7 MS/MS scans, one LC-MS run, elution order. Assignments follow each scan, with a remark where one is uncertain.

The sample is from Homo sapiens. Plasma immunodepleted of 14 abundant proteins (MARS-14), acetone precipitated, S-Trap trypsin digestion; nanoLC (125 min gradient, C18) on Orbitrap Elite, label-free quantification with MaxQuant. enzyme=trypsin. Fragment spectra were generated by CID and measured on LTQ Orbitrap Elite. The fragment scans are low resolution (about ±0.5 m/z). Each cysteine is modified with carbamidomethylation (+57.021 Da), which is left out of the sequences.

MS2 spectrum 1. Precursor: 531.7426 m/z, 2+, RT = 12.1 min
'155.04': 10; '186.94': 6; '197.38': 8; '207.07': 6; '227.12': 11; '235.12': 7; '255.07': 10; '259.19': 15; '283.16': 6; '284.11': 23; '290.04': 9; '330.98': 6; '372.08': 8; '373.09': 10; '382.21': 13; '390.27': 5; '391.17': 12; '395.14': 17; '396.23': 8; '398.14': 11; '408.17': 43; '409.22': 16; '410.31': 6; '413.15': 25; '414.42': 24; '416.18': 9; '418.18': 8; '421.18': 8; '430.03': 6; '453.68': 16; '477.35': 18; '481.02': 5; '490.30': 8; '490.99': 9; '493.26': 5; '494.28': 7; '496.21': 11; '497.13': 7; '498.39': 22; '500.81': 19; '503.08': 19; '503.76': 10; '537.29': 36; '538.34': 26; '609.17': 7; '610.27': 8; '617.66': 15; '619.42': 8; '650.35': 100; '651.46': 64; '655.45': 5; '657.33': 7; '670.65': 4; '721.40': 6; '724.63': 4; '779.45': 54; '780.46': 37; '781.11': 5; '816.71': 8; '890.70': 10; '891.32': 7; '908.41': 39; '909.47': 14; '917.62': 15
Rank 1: GPEEIECTK 99%
Mods: only the fixed ones; Elemental formula: C43H71N11O18S; Theoretical neutral mass: 1061.4699 Da; Residues the ladder does not order: G1-P2, C7-K9
Ions assigned: [(650.35, "y(5)"), (779.45, "y(6)"), (408.17, "y(3)"), (908.41, "y(7)"), (537.29, "y(4)"), (413.15, "b(4)"), (284.11, "b(3)"), (395.14, "b(4)-H2O"), (409.22, "y(3) M+1"), (909.47, "y(7) M+1"), (391.17, "y(3)-NH3"), (155.04, "b(2)"), (891.32, "y(7)-NH3"), (494.28, "y(8)-H2O(2+)"), (655.45, "b(6)")]

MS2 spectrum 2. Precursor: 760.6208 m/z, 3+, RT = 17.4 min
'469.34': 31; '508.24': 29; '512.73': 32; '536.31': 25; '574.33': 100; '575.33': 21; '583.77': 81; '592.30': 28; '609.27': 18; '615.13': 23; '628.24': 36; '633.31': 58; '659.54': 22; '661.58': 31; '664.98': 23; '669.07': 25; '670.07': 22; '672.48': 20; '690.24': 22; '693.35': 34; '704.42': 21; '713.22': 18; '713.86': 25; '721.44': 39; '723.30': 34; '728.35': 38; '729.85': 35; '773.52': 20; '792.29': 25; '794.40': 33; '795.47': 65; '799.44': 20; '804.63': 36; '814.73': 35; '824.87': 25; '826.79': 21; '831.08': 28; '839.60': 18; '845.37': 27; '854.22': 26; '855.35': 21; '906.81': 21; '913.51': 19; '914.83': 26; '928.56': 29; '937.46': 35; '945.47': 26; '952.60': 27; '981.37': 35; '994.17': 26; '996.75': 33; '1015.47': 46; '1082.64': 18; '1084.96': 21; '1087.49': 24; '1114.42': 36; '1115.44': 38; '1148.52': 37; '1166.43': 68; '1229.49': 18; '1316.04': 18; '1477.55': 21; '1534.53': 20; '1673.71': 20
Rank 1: KCCYDGACVN[Deamidated]NDETCEQR 85%; or KCCYDGACVNN[Deamidated]DETCEQR 15%
The site of the modification is ambiguous.
Mods: deamidation on N10; Elemental formula: C86H134N28O37S4; Theoretical neutral mass: 2278.8348 Da; Residues the ladder does not order: K1-C2, C3-A7, C15-R18
Ions assigned under the best match: [(583.77, "y(9)(2+)"), (1166.43, "y(9)"), (633.31, "y(10)(2+)"), (1015.47, "b(8)"), (1114.42, "b(9)"), (729.85, "b(12)(2+)"), (937.46, "y(7)"), (693.35, "y(5)"), (996.75, "y(16)(2+)"), (794.40, "b(13)(2+)"), (469.34, "y(7)(2+)"), (508.24, "b(8)(2+)"), (592.30, "y(4)"), (615.13, "b(10)(2+)"), (704.42, "y(11)-H2O(2+)"), (672.48, "b(11)(2+)"), (713.22, "y(11)(2+)"), (1229.49, "b(10)")]

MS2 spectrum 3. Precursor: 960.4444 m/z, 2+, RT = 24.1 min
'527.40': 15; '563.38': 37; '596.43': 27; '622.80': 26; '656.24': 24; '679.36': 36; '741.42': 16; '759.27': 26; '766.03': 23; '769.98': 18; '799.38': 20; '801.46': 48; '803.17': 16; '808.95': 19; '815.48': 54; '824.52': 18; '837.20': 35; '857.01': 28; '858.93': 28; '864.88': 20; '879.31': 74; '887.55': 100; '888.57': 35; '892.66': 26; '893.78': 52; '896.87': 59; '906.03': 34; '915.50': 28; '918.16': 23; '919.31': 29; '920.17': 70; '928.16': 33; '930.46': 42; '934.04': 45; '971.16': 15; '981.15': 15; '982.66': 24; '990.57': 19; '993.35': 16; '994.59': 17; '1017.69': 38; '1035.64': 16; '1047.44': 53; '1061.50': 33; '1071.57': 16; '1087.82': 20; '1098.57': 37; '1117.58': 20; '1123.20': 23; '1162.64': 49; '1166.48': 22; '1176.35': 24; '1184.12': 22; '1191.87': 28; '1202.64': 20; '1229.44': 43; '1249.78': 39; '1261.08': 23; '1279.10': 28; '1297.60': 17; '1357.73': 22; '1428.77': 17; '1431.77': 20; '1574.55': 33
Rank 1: KCHTCQN[Deamidated]GGTVILMDGK 95%
Mods: deamidation on N7; Elemental formula: C77H130N24O27S3; Theoretical neutral mass: 1918.8699 Da; Residues the ladder does not order: C2-T4, C5-Q6, G8-I12, L13-M14, D15-K17
Ions assigned: [(887.55, "b(16)(2+) or y(16)-H2O(2+)"), (896.87, "y(16)(2+)"), (815.48, "b(6)"), (801.46, "b(14)(2+)"), (930.46, "b(7)"), (563.38, "y(5)"), (679.36, "b(12)(2+)"), (915.50, "y(9)-H2O"), (1357.73, "b(12)"), (990.57, "y(10)"), (527.40, "b(4)")]

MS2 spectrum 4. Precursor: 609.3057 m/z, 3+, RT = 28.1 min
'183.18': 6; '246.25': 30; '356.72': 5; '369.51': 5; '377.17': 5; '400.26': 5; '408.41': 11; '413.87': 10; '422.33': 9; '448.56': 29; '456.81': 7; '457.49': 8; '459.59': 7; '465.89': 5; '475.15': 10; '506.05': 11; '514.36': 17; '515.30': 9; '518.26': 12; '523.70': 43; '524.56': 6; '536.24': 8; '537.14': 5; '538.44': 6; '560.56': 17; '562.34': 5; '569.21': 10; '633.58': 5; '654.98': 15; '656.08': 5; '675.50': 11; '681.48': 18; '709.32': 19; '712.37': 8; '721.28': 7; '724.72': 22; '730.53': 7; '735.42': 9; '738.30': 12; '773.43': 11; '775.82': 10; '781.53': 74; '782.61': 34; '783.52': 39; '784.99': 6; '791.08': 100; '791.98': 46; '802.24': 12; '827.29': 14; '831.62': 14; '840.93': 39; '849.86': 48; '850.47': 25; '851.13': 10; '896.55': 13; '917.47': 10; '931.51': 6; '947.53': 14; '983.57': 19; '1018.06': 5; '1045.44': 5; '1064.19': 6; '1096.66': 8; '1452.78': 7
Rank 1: KCTKPDLSN[Deamidated]GYISDVK 98%
Mods: deamidation on N9; Elemental formula: C78H128N20O28S; Theoretical neutral mass: 1824.8928 Da; Residues the ladder does not order: C2-K4, P5-D6, G10-Y11, I12-D14, V15-K16
Ions assigned: [(791.08, "b(14)(2+)"), (781.53, "y(7)"), (849.86, "y(15)(2+)"), (523.70, "b(9)(2+)"), (782.61, "y(7) M+1"), (246.25, "y(2)"), (983.57, "y(9)"), (514.36, "b(9)-H2O(2+)"), (654.98, "y(12)(2+)"), (831.62, "b(15)-H2O(2+)"), (896.55, "y(8)"), (518.26, "b(4)"), (422.33, "b(7)(2+)"), (712.37, "b(6)-H2O"), (1096.66, "y(10)"), (730.53, "b(6)"), (456.81, "b(8)-H2O(2+)"), (633.58, "b(11)(2+)"), (465.89, "b(8)(2+)")]

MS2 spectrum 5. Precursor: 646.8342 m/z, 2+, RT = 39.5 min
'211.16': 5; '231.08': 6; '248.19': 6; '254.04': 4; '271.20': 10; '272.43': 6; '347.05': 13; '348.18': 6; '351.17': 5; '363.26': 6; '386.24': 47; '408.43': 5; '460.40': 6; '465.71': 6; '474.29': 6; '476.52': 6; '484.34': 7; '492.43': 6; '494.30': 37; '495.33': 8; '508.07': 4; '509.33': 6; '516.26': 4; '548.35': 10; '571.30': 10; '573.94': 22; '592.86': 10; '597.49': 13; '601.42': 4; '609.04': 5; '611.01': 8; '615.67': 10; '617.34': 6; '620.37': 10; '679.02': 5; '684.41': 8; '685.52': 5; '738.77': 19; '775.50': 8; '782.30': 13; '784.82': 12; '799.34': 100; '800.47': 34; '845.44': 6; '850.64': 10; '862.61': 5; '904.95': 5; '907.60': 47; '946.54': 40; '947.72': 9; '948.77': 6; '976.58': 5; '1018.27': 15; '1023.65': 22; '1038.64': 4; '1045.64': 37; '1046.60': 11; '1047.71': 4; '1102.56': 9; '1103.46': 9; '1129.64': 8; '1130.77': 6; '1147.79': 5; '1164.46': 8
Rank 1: NRN[Deamidated]NALDFVTK 90%; or NRNN[Deamidated]ALDFVTK 5%
The site of the modification is ambiguous.
Mods: deamidation on N3; Elemental formula: C55H89N17O19; Theoretical neutral mass: 1291.6521 Da; Residues the ladder does not order: N1-R2, N4-A5
Ions assigned under the best match: [(799.34, "b(7)"), (907.60, "y(8)"), (386.24, "b(3)"), (946.54, "b(8)"), (1045.64, "b(9)"), (494.30, "y(4)"), (800.47, "b(7) M+1"), (573.94, "b(10)(2+)"), (347.05, "y(3)"), (782.30, "b(7)-NH3"), (1046.60, "b(9) M+1"), (271.20, "b(2)"), (571.30, "b(5)"), (947.72, "b(8) M+1"), (1129.64, "b(10)-NH3"), (495.33, "y(4) M+1"), (684.41, "b(6)"), (775.50, "y(7)-H2O"), (1130.77, "b(10)-NH3 M+1"), (231.08, "y(2)-NH3"), (248.19, "y(2)"), (254.04, "b(2)-NH3")]

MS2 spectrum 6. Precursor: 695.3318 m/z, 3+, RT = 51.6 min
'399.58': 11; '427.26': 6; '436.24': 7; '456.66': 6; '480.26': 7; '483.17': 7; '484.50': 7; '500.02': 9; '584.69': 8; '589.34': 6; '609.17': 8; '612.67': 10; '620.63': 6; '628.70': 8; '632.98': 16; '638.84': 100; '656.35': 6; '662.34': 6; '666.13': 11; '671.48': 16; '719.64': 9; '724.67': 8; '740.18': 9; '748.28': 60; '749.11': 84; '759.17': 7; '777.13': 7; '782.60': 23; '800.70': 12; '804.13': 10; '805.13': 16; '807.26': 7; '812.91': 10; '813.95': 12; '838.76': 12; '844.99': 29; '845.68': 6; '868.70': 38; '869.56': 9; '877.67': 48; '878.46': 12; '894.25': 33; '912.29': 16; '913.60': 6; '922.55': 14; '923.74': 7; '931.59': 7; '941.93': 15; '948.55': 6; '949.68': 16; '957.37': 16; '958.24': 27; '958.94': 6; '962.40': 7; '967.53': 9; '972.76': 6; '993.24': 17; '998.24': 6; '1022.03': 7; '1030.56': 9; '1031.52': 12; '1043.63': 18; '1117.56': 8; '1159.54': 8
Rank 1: VACEEPPFIEN[Deamidated]GAANLHSK 75%; or VACEEPPFIENGAAN[Deamidated]LHSK 20%
The site of the modification is ambiguous.
Ions assigned under the best match: [(638.84, "y(17)(3+)"), (748.28, "y(14)(2+)"), (877.67, "y(16)(2+)"), (868.70, "y(16)-H2O(2+)"), (1043.63, "b(9)"), (993.24, "y(18)(2+)"), (912.29, "y(9) or b(8)-H2O"), (957.37, "y(17)(2+)"), (804.13, "y(15)-H2O(2+)"), (812.91, "y(15)(2+)"), (740.18, "y(7) or y(14)-NH3(2+)"), (589.34, "b(5)")]

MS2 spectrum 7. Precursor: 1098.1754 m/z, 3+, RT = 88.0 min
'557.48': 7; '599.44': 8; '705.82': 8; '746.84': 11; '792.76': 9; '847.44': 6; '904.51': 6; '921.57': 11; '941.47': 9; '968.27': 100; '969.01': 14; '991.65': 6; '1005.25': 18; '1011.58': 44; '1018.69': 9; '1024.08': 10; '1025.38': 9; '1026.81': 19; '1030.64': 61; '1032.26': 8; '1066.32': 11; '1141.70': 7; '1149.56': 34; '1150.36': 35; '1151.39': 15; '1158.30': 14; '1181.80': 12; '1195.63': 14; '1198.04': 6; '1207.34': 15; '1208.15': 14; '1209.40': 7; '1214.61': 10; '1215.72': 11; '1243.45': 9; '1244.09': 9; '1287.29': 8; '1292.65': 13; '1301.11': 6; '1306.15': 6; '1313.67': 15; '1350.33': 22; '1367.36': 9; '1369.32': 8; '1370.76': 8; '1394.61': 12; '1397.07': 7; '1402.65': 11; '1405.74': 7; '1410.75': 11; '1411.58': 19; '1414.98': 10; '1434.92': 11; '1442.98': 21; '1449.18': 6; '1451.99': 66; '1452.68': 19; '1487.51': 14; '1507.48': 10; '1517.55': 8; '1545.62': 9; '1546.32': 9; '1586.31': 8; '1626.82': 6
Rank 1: FLEPFDIDDHQQVHCPYDQLQIYAN[Deamidated]GK selected as M+1 30%
Ions assigned: [(1451.99, "y(24)(2+) or b(23)(2+)"), (1011.58, "y(25)(3+)"), (1150.36, "y(10)"), (1151.39, "y(10) M+1"), (1313.67, "y(11)"), (1158.30, "y(19)(2+)"), (1487.51, "b(24)(2+)"), (1410.75, "y(12)"), (1215.72, "y(20)(2+)"), (792.76, "b(13)(2+)"), (941.47, "b(15)(2+)"), (705.82, "y(12)(2+)"), (1032.26, "y(17)(2+)")]